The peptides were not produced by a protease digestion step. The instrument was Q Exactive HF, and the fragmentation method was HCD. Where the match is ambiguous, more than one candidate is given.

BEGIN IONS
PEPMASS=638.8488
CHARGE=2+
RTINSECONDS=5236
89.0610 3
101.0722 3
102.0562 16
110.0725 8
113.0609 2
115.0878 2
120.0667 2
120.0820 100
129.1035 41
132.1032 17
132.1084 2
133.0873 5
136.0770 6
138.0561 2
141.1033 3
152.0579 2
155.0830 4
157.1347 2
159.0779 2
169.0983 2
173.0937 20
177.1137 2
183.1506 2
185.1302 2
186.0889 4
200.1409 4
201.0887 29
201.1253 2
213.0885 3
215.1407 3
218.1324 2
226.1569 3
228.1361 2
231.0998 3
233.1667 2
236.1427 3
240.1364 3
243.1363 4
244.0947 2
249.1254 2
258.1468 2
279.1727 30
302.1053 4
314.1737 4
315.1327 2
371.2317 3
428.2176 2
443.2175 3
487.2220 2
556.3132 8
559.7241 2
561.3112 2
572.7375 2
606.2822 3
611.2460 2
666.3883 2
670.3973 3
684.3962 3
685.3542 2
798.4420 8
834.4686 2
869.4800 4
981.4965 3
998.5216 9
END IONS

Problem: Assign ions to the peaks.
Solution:
y_1: 132.1032
y_2: 279.1727
b_2: 201.0887
b_3: 314.1737
b_4: 443.2175
b_6: 684.3962
b_7: 798.4420
b_8: 869.4800
b_9: 998.5216
b_6-H2O: 666.3883
b_9-NH3: 981.4965
a_2: 173.0937
internal-NA: 186.0889
internal-IN-CO: 200.1409
internal-EL-CO: 215.1407
internal-IN: 228.1361
internal-EK-H2O: 240.1364
internal-EL: 243.1363
internal-EK: 258.1468
internal-NAE: 315.1327
internal-LEK: 371.2317
internal-INAE: 428.2176
imm(E): 102.0562
imm(F): 120.0820

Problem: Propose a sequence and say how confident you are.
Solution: AELEKINAEFL
Assignment confidence: 0.99

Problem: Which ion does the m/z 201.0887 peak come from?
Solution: The ion at m/z 201.0887 is b_2, corresponding to the first 2 residues (AE), charge 1+.

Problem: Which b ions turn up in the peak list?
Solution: b2, b3, b4, b6, b7, b8 and b9.

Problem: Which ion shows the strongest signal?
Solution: The ion imm(F) gives the peak at m/z 120.0820; it corresponds to the immonium ion of phenylalanine.

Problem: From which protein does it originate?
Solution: Rab GTPase-binding effector protein 1 (RABEP1, Q15276), residues 19 to 29.